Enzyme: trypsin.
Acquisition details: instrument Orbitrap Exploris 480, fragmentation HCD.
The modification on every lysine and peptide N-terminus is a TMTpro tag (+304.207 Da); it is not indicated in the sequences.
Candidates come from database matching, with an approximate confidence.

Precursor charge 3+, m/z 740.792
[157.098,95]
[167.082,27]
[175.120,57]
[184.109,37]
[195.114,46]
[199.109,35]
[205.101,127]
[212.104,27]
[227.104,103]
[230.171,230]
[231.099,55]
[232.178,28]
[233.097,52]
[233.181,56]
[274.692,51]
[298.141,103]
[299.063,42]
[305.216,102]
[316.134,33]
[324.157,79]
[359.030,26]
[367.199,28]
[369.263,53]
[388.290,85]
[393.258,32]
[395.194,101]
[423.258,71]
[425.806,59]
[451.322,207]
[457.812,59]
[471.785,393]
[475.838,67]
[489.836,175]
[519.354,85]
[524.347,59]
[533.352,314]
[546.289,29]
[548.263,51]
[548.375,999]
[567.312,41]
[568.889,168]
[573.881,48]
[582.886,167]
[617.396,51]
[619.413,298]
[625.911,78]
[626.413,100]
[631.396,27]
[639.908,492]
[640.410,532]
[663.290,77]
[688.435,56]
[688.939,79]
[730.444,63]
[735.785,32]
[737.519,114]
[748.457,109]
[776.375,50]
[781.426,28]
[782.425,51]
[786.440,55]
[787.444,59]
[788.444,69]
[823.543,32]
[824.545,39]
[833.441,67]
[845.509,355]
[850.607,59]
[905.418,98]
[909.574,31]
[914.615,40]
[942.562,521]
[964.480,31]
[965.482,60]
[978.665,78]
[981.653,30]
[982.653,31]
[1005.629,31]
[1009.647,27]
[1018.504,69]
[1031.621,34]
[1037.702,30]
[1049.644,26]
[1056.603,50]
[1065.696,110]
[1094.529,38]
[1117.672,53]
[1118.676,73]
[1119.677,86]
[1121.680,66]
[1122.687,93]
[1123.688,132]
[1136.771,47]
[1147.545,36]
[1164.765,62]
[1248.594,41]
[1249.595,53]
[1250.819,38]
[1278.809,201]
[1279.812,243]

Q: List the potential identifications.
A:
- KLQSVNPPEAPK | 0.99

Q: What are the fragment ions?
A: internal NP-CO 184.109, internal PP 195.114, internal PE-CO 199.109, internal NP 212.104, internal PE 227.104, y2^2 274.692, internal PEA 298.141, whole tag 305.216, internal PPE 324.157, b1^2 369.263, internal PPEA 395.194, y5^2 423.258, b2^2 425.806, y1 451.322, y6^2 471.785, b3^2 489.836, b4-H2O^2 524.347, b4^2 533.352, y2 548.375, b5-H2O^2 573.881, b5^2 582.886, y3 619.413, b6-NH3^2 631.396, b6^2 639.908, b6^2 M+1 640.410, b7^2 688.435, b7^2 M+1 688.939, y4-H2O 730.444, b1 737.519, y4 748.457, y5 845.509, b2 850.607, y6 942.562, b3 978.665, a4 1037.702, y7 1056.603, b4 1065.696, a5 1136.771, b5 1164.765, a6 1250.819, b6 1278.809, b6 M+1 1279.812

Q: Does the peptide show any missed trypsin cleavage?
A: 1 missed, following K1.

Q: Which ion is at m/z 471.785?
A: m/z 471.785 is assigned as y6^2, that is, the last 6 residues (PPEAPK), charge 2+.

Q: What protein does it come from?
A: G-patch domain and KOW motifs-containing protein (Gpkow, Q56A08), residues 54 to 65.

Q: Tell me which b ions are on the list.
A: b1, b2, b3, b4, b5, b6 and b7.